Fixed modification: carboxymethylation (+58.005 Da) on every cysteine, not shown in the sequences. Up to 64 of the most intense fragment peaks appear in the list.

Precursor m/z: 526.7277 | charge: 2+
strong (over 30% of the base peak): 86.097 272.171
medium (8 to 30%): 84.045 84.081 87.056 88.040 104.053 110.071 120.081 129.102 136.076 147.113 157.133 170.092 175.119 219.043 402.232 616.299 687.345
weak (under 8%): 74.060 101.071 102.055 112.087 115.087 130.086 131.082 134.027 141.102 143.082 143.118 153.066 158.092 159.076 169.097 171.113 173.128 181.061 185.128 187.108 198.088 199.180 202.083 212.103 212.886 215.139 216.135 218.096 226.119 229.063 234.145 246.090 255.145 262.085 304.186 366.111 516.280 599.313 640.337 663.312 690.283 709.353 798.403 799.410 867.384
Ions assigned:
m/z 175.119: y1 +R
m/z 272.171: y2 +P
m/z 616.299: y6
m/z 687.345: y7 +A
m/z 219.043: b2 +CG
m/z 366.111: b3 +F
m/z 158.092: y1-NH3
m/z 255.145: y2-NH3
m/z 134.027: a1
m/z 74.060: imm T
m/z 84.045: imm E-H2O
m/z 102.055: imm E
m/z 112.087: imm R-NH3
m/z 120.081: imm F
What it could be: {"CGFAGETGPR": 0.98}
Modifications: only the fixed ones
Error: +1.5 ppm
Explained intensity: 35%
Cleavages seen: 5 of 9
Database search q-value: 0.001
Neutral mass: 1051.441 Da
Stretches of unproven order: C1-G2, G5-G8
Probably co-isolated: RPISADSAIM[+15.9949]NPASK (3+, m/z 525.27): y1 147.113, y2 234.145, y4 402.232, y5 516.280, b6 640.337, y6 663.312

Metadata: Species in the dataset: Callithrix jacchus and Mus musculus. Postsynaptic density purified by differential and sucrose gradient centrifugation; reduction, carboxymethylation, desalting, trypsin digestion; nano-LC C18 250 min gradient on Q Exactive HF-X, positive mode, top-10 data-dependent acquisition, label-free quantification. Recorded for this sample: health: normal; time: adult; extract: postsynaptic density fraction. The peptides result from digestion with trypsin. MS2 spectra: HCD, acquired on Q Exactive HF-X.